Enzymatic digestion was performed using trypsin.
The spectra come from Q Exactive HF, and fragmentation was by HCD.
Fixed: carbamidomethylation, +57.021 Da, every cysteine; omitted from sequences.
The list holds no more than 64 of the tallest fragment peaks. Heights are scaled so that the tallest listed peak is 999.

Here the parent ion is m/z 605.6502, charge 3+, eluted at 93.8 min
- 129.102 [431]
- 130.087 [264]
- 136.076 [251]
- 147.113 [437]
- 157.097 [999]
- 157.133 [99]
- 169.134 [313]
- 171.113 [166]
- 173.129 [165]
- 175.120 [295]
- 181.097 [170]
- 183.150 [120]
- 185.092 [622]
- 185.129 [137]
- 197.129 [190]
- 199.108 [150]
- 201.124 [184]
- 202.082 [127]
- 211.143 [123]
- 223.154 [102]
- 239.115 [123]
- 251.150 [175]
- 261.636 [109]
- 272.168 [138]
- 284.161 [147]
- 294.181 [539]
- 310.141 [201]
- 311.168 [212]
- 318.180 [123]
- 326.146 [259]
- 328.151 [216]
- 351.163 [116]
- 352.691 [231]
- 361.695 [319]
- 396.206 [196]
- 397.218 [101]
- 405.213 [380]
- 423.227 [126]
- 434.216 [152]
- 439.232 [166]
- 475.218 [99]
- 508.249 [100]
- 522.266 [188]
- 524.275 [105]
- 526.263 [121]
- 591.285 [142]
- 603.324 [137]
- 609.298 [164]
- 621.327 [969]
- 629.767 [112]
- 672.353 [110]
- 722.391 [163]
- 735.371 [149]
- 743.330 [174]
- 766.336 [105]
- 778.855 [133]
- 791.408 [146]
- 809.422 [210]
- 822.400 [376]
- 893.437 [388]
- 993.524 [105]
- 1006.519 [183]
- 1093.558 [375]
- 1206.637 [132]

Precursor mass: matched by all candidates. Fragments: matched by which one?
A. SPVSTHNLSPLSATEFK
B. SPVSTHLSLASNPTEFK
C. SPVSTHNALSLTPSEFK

The answer is B. Matches (b and y ions) = 9 for A, 21 for B and 8 for C.

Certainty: 99%
Fragment assignments:
129.102	y1-18
130.087	y1-17
147.113	y1
157.097	a2
157.133	internal LA-28
169.134	internal PV-28
171.113	internal PT-28
173.129	internal LS-28
181.097	internal PT-18
185.092	b2
185.129	internal LA
197.129	internal PV
199.108	internal PT
201.124	internal LS
202.082	internal SN
223.154	internal HL-28
239.115	internal TH
251.150	internal HL
284.161	b3
294.181	y2
310.141	internal PTE-18
311.168	y5^2+
326.146	internal STH
328.151	internal PTE
352.691	b7-18^2+
361.695	b7^2+
396.206	b8-18^2+
405.213	b8^2+
423.227	y3
439.232	internal STHL
475.218	internal PTEF
522.266	internal PVSTH
524.275	y4
591.285	b6-18
603.324	y5-18
609.298	b6
621.327	y5
672.353	y12^2+
722.391	b7
735.371	y6
791.408	b8-18
809.422	b8
822.400	y7
893.437	y8
993.524	b10
1006.519	y9
1093.558	y10
1206.637	y11